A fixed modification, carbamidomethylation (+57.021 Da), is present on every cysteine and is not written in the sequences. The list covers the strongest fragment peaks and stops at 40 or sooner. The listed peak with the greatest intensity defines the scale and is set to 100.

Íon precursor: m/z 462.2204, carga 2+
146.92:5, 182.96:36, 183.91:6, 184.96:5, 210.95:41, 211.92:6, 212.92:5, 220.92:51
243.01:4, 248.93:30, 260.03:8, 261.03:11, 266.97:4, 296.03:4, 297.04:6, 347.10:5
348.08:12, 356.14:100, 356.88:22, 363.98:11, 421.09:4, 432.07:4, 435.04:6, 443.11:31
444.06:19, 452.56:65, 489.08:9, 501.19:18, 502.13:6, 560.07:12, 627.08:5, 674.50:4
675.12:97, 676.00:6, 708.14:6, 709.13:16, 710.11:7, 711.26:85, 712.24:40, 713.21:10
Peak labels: 146.92 -> y1 +K | 489.08 -> y5 | 560.07 -> y6 +A | 675.12 -> y7 +D | 248.93 -> b2 +TF | 363.98 -> b3 +D | 435.04 -> b4 +A | 260.03 -> y2-18 | 261.03 -> y2-17 | 220.92 -> a2 | 676.00 -> y7 iso1
Plausible peptides:
- TFDAPGGMK | 95%
Formula: C40H62N10O13S
Calculated mass: 922.4219 Da
Protein: Thiol:disulfide interchange protein DsbG (dsbG, P58320)
Location: 37-45
Neutral mass: 922.426 Da

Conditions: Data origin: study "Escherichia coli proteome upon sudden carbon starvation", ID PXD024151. In terms of species, the sample is from Escherichia coli. Cells lysed in urea/SDS with bead beating, reduced, alkylated, S-trap trypsin digestion, C18 desalting; nano reversed-phase C18 LC, 150 min gradient, LTQ Orbitrap Elite data-dependent top-20 CID. Sample details: material: cells. The digest was prepared with trypsin. The mass spectrometer used was LTQ Orbitrap Elite, with CID as the fragmentation method. Fragments were measured at unit resolution, so match them within 0.5 m/z.